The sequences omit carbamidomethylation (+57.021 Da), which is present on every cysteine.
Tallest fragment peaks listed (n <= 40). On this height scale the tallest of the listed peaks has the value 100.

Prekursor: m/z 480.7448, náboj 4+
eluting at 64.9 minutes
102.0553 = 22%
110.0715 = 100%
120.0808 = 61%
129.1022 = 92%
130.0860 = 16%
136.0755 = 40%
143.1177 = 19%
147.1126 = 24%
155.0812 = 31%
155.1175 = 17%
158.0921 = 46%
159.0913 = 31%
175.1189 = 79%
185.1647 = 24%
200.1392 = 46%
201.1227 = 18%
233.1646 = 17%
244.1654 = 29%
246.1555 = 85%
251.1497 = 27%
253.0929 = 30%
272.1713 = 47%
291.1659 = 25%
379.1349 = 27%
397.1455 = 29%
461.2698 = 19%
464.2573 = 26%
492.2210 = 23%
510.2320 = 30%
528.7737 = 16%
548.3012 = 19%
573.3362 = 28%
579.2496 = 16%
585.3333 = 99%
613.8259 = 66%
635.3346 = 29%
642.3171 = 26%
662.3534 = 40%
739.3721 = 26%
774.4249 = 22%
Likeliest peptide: HN(deam)GSLSPGLEARDPLEAR
Conf.: confident, 99%
Could also be: -
Modified residues: deamidation on N2 | Chemical formula: C80H130N26O29 | Matched intensity: 53% | Cleavages seen: 10 of 17 | Protein: 182 kDa tankyrase-1-binding protein (TNKS1BP1, Q9C0C2) | Position in protein: 1380-1397 | Protein's organism: Homo sapiens | Neutral mass: 1918.950 Da | Order not fixed by the main ion series: H1-N2, G3-S4, G8-L9, A11-D13, P14-E16
Assigned peaks: 102.0553 [imm E], 110.0715 [imm H], 155.0812 [int. PG], 158.0921 [y1-NH3], 175.1189 [y1], 201.1227 [int. SL], 246.1555 [y2], 253.0929 [b2], 379.1349 [b4-H2O], 397.1455 [b4], 464.2573 [y8^2], 492.2210 [b5-H2O], 510.2320 [b5], 528.7737 [y9^2], 579.2496 [b6-H2O], 585.3333 [y5], 613.8259 [y11^2], 662.3534 [y12^2]

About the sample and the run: The sample was sourced from Homo sapiens. Sample conditions: material: primary fibroblasts; treatment: untreated control; extract: cytoplasmic fraction; method: LC-MS/MS data-dependent, Q Exactive, label-free. Proteins were proteolysed with trypsin. The method of fragmentation was HCD.